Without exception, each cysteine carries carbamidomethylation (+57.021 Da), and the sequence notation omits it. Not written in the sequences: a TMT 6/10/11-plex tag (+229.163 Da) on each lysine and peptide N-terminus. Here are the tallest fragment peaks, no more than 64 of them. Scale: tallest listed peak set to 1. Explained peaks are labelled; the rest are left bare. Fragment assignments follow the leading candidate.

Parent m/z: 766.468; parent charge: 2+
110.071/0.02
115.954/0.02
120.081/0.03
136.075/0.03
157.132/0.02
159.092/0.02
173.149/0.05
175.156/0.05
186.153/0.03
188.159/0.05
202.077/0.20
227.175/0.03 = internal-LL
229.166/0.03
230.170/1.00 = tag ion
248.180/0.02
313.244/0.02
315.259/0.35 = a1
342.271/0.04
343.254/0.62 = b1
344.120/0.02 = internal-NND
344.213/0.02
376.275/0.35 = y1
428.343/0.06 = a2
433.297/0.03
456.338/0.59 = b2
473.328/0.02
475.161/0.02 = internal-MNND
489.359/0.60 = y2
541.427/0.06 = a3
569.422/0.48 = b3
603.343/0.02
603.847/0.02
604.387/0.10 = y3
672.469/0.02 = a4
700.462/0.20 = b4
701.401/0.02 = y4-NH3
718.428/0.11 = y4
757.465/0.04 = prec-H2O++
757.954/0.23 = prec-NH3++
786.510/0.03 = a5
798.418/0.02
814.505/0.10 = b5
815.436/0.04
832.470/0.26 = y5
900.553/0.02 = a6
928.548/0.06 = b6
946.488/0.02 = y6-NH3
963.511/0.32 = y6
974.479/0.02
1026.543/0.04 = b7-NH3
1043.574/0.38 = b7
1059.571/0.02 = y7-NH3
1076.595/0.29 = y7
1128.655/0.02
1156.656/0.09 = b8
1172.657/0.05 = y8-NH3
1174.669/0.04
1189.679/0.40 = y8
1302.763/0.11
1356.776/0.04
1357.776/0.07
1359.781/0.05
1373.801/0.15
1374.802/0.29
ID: ILLMNNDLK, probability 0.99
Modified residues: only the fixed ones
Theoretical neutral mass: 1530.9209 Da
Bond coverage: 8 of 8
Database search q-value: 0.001
Residues the ladder does not order: none

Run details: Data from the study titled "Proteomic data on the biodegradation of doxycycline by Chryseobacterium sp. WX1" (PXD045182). The sample comes from Chryseobacterium sp. P567. The sample: strain: WX1; material: cells; time: 24 h; medium: doxycycline degradation medium. Digestion protease: trypsin. Measured on Orbitrap Exploris 480 (HCD).